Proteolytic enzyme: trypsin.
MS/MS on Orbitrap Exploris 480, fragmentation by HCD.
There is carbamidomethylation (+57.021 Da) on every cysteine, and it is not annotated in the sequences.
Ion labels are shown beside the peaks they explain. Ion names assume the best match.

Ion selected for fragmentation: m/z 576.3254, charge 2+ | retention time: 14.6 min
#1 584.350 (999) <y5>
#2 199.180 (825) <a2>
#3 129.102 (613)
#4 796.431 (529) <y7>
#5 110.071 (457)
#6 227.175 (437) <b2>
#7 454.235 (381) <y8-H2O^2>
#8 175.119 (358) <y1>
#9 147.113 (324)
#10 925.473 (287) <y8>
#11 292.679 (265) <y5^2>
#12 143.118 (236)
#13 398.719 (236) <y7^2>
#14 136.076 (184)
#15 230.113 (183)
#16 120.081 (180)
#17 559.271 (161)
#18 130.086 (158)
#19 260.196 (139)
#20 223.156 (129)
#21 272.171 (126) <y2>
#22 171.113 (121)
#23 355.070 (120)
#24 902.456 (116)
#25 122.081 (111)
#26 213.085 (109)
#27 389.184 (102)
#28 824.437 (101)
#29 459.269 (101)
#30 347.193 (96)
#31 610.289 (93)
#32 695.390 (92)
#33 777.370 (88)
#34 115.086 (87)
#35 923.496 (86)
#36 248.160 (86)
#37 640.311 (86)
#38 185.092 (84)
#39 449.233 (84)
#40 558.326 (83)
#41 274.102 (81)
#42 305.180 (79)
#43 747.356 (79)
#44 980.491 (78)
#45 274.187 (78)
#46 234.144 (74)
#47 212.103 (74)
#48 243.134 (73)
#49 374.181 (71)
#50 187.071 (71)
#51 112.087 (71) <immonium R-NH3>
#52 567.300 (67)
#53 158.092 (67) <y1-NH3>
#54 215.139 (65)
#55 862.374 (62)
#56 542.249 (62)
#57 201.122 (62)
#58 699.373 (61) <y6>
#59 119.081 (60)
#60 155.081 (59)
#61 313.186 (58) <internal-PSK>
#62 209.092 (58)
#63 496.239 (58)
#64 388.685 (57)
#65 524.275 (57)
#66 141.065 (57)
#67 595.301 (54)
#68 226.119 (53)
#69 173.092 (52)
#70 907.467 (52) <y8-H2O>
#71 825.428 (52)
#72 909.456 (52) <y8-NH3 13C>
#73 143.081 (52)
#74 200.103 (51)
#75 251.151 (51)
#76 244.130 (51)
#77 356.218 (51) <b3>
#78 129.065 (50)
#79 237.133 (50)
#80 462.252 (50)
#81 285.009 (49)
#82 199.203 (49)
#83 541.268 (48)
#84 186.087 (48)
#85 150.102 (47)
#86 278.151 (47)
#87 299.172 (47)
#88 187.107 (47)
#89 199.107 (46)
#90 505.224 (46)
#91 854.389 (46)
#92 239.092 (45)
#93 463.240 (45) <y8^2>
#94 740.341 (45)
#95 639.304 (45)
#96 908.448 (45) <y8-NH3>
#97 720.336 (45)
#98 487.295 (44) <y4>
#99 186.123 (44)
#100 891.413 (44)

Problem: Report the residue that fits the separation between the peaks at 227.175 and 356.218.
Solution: The difference is 129.043, which corresponds to glutamate (E), residue mass 129.043.

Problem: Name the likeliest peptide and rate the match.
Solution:
1. LIEPDPSKPR	99%

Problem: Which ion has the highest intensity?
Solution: The signal at m/z 584.350 corresponds to y5, namely the last 5 residues (PSKPR), charge 1+.

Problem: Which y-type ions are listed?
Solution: y1, y2, y4, y5, y6, y7 and y8.

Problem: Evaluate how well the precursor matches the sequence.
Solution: Error +1.4 ppm vs. calculated m/z 576.3246.

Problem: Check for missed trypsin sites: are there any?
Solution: Zero.